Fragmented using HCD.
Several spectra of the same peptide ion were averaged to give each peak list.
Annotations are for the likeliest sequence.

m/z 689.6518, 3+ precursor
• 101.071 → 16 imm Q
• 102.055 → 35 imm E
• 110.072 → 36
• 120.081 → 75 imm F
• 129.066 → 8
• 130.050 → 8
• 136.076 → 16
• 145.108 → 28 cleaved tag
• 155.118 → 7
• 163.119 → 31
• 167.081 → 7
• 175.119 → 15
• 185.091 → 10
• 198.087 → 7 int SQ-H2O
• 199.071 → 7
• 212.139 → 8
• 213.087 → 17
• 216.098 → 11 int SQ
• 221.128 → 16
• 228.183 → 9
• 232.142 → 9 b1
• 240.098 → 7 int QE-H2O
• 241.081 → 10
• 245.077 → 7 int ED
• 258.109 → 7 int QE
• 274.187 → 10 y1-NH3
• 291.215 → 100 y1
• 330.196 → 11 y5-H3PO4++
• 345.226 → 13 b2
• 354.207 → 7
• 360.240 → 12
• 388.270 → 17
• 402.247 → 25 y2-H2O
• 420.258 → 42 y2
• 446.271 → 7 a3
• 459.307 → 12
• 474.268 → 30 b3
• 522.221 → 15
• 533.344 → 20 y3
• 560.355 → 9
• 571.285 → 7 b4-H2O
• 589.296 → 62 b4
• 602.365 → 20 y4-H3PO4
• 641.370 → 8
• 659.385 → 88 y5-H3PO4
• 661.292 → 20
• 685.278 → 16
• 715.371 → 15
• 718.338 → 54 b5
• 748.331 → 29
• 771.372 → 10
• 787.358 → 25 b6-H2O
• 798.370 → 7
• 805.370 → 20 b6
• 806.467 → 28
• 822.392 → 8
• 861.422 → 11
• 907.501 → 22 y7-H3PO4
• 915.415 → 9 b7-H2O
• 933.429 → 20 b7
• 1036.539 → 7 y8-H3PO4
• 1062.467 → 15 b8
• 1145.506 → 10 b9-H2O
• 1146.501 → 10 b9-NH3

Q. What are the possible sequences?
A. [+144.1021]-SLEDESQETFGS[+79.9663]LEK[+144.1021] [very strong]